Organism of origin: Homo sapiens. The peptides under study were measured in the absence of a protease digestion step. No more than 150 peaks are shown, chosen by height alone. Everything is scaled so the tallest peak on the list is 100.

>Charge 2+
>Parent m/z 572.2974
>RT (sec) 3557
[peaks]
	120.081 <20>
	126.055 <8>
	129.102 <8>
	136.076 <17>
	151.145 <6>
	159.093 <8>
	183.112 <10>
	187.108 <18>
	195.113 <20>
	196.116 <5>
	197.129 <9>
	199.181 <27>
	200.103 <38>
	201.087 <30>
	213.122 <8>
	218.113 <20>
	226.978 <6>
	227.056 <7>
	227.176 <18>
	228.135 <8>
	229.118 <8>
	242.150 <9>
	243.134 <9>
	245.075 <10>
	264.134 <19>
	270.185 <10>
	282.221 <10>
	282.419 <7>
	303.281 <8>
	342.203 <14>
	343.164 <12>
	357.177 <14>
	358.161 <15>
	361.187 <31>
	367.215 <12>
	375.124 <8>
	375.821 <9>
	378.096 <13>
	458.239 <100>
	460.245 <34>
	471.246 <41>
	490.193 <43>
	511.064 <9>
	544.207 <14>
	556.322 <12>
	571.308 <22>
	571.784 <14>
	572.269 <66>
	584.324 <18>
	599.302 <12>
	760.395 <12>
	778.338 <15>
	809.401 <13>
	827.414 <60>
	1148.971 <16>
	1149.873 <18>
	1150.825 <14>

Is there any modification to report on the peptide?
None.

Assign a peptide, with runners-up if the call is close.
ILDEIGADVQA
Certainty: firm, 99%
Also possible: none close

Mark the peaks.
ion	m/z
b8	827.414
b4	471.246
y2-H2O	200.103
y2-NH3	201.087
a2	199.181
y2	218.113
b5	584.324
b2	227.176
int LDE	358.161
int IGAD	357.177
b3	342.203
b8-H2O	809.401
int DVQ	343.164
int IGA	242.150